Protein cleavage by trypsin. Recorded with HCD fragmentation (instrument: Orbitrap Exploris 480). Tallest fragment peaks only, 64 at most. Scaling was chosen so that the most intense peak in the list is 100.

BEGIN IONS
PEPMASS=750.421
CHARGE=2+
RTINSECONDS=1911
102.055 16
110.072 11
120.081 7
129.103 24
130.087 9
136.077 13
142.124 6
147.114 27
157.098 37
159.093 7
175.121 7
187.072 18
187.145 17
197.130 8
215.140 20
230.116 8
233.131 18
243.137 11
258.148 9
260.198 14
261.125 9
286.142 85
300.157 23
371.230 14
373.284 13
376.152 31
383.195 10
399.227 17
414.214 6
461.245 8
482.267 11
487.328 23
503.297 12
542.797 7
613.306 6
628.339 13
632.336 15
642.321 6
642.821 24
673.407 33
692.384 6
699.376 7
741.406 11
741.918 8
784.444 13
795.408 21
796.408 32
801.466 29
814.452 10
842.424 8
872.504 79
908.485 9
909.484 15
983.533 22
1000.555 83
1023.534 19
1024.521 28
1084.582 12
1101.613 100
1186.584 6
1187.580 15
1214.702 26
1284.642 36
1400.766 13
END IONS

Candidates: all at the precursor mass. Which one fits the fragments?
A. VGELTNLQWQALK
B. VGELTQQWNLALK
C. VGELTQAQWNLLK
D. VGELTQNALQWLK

Choice C, VGELTQAQWNLLK. Ion types: b and y; matched: 9 for A, 11 for B, 16 for C and 11 for D.

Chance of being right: 99%
Fragment annotation:
102.055  Imm-E
129.103  a2
130.087  y1-NH3
147.114  y1
157.098  b2
159.093  Imm-W
187.072  internal GE
187.145  internal LT-CO
197.130  internal LT-H2O
215.140  internal LT
230.116  internal TQ
243.137  internal EL
258.148  a3
260.198  y2
286.142  b3
300.157  internal GEL
371.230  a4
373.284  y3
399.227  b4
414.214  internal WNL
482.267  b5-H2O
487.328  y4
542.797  y9-NH3++
628.339  b6
673.407  y5
699.376  b7
784.444  y6-NH3
801.466  y6
872.504  y7
983.533  y8-NH3
1000.555  y8
1084.582  y9-NH3
1101.613  y9
1214.702  y10
1400.766  y12